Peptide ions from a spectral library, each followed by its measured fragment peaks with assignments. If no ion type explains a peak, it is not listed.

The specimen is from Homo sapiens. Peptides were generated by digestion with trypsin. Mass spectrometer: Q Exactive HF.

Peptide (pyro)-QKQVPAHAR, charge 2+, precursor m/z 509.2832
84.045 3 a1
84.082 7 imm. K-NH3
101.071 9 imm. Q
175.119 5 y1
200.139 4 internal QV-CO
222.124 8 b2-H2O
228.134 2 internal QV
240.134 14 b2
246.155 3 y2
350.183 15 b3-H2O
351.167 3 b3-NH3
356.232 4 internal KQV
368.194 12 b3
383.215 3 y3
439.266 11 a4
449.251 4 b4-H2O
450.236 4 b4-NH3
454.252 4 y4
467.261 15 b4
534.280 4 y5-NH3
551.305 100 y5
650.373 12 y6
778.433 5 y7
Estimated confidence: secure, 99%